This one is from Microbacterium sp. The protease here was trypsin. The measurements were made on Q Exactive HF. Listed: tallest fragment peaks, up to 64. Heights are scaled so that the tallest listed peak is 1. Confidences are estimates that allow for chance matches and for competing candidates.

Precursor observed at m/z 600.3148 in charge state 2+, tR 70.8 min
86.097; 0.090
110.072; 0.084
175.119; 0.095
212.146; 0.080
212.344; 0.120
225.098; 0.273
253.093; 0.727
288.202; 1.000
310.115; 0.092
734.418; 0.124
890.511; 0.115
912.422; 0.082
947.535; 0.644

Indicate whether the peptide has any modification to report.
Negative.

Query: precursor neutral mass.
Computed: 1198.615 Da. Method: (m/z − 1.00728) × 2.

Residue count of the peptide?
Residue count: 11.

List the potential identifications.
DHGGVAFIDLR
P(correct): 99%

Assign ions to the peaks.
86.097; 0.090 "imm(L/I)"
110.072; 0.084 "imm(H)"
175.119; 0.095 "y1"
212.146; 0.080 "?"
212.344; 0.120 "?"
225.098; 0.273 "a2"
253.093; 0.727 "b2"
288.202; 1.000 "y2"
310.115; 0.092 "b3"
734.418; 0.124 "y6"
890.511; 0.115 "y8"
912.422; 0.082 "b9"
947.535; 0.644 "y9"